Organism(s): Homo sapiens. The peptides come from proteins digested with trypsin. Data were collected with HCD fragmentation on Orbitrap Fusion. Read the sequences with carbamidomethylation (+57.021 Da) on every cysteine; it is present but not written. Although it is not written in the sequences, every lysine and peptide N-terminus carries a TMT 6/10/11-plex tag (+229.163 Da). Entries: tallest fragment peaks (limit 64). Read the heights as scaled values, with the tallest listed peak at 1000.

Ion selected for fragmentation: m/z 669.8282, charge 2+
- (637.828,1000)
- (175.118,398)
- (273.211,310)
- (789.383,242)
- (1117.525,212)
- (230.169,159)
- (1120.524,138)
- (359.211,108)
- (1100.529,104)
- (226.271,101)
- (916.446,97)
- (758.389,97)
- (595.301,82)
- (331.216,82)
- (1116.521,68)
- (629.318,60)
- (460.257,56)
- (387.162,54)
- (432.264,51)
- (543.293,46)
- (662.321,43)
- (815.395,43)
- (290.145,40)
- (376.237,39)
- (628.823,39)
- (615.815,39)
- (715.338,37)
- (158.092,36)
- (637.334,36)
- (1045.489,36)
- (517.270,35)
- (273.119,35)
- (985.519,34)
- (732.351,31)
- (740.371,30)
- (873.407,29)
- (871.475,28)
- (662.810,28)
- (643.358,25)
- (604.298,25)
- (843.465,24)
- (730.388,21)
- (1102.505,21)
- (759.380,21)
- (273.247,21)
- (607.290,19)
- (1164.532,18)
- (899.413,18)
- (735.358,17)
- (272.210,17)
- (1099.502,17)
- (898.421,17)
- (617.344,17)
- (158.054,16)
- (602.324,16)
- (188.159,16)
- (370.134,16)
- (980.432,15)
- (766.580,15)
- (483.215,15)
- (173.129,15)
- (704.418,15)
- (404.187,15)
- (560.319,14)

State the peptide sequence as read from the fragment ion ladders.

The 2+ precursor ion, m/z 669.8282, has neutral mass 1337.642 Da.

y ladder, read from the C-terminal end, beginning with water plus a proton (19.018):
y1 175.118: +156.100 = R
y2 290.145: +115.027 = D
y3 404.187: +114.042 = N
y4 517.270: +113.083 = L/I
y5 604.298: +87.028 = S
y6 732.351: +128.053 = Q
y8 980.432: +248.081 = a gap that could be M(+15.99) + T
MH+ minus the last y ion: 358.22 = E with the terminal +229.16

b ions in order from the N-terminus, measured from a proton (1.007):
b1 359.211: +358.204 = E with the terminal +229.16
b2 460.257: +101.046 = T
b3 607.290: +147.033 = M(+15.99)
b4 735.358: +128.068 = Q
b ion 1164.532: +429.174 = a gap of unknown composition
MH+ less water exceeds the last b ion by 156.11, corresponding to R

The matched sequence, ETM(ox)QSLNDR, has a theoretical mass of 1337.645 Da. The ladders do not distinguish L from I.

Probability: 99%
Fragment ions:
158.092 y1-NH3
175.118 y1
230.169 whole tag
273.119 y2-NH3
290.145 y2
331.216 a1
359.211 b1
387.162 y3-NH3
404.187 y3
432.264 a2
460.257 b2
517.270 y4
543.293 b3-CH4SO
604.298 y5
607.290 b3
637.828 precursor-CH4SO++
715.338 y6-NH3
732.351 y6
735.358 b4
815.395 y7-CH4SO
916.446 y8-CH4SO
980.432 y8
1100.529 b8-CH4SO
1164.532 b8